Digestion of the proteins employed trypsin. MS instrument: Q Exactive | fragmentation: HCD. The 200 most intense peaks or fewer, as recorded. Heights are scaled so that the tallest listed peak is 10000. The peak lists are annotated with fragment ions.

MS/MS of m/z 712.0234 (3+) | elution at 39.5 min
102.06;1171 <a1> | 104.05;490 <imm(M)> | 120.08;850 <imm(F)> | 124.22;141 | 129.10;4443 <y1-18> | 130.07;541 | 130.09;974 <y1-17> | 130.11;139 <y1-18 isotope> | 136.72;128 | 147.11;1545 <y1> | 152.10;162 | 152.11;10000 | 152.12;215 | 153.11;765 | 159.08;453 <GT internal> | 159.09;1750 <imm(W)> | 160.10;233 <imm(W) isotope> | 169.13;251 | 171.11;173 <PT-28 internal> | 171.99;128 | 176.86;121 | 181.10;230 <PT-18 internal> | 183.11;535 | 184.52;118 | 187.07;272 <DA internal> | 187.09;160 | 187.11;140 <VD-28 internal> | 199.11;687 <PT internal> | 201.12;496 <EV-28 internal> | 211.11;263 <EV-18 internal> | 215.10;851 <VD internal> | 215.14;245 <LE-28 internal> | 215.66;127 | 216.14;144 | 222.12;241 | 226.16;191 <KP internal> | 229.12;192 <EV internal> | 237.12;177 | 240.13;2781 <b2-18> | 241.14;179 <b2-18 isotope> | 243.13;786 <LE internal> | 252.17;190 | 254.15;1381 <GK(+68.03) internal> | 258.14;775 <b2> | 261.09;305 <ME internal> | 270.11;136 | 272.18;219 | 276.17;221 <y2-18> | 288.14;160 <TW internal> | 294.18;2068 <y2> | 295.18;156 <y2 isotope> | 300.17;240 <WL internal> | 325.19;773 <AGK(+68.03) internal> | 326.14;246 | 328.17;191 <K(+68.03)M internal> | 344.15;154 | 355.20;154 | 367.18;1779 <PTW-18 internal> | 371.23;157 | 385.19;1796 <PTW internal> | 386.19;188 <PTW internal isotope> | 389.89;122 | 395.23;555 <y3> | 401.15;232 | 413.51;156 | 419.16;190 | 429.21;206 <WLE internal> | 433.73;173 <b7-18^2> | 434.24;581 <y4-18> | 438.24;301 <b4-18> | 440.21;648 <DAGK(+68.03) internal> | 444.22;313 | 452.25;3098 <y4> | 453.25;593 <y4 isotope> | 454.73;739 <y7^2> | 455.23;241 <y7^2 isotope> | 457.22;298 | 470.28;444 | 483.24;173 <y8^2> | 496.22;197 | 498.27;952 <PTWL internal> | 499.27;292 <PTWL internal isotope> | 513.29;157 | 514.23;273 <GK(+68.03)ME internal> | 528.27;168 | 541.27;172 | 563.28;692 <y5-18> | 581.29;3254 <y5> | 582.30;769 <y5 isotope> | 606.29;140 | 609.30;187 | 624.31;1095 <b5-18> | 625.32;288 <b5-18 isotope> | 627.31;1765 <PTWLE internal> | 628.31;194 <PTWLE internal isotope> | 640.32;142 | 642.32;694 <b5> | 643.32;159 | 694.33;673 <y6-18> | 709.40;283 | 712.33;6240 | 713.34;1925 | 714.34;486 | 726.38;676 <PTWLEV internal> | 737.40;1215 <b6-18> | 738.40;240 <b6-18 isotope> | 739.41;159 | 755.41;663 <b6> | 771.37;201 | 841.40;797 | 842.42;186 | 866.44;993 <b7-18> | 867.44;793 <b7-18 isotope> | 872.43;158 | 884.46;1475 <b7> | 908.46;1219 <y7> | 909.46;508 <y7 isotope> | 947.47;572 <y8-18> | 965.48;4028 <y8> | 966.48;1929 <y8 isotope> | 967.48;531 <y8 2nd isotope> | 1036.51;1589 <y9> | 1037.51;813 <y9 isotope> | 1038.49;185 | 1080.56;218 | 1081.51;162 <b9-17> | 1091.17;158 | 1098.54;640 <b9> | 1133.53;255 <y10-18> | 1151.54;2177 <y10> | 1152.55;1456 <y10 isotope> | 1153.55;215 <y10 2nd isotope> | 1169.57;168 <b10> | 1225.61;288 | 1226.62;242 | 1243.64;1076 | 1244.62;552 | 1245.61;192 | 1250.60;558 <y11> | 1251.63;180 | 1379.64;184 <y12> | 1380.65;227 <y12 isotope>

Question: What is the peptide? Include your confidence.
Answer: {"EKPTWLEVDAGK(+68.03)MEGTFK": "99%"}

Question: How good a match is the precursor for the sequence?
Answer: Expected m/z 712.0224; deviation +1.5 ppm.

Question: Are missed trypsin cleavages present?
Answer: No site was missed.

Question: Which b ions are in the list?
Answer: b2, b5, b6, b7, b9 and b10.

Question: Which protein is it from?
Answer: Small ribosomal subunit protein uS4 (rpsD, P0A7W0), residues 166 to 183.